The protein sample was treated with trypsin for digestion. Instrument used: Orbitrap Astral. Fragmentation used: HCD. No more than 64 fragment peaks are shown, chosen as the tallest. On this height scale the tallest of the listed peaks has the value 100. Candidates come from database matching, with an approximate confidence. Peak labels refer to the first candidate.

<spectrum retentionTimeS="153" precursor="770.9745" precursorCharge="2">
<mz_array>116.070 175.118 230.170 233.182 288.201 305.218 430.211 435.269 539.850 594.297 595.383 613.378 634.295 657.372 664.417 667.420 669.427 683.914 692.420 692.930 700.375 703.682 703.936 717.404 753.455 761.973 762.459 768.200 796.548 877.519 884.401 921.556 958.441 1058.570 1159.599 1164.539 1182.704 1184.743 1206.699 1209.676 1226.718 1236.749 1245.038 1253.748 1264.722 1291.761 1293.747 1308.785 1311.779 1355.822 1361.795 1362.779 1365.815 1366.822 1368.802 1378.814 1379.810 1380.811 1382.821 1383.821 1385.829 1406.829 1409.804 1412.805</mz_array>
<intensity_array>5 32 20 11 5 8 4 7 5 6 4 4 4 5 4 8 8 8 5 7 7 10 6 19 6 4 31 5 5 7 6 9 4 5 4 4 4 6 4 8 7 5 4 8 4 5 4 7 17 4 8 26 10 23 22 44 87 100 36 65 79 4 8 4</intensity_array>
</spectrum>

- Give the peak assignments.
  m/z 175.118: y1 +R
m/z 288.201: y2 +I
m/z 435.269: y3 +F
m/z 717.404: y6 +PGQ
m/z 1253.748: b6
m/z 1366.822: b7 +I
m/z 683.914: b7++
m/z 700.375: y6-NH3
m/z 796.548: a2
m/z 761.973: precursor-H2O++
m/z 762.459: precursor-NH3++

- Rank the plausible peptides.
  [TMTpro]-SK[TMTpro]PGQFIR (0.95)

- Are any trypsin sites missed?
  No missed sites.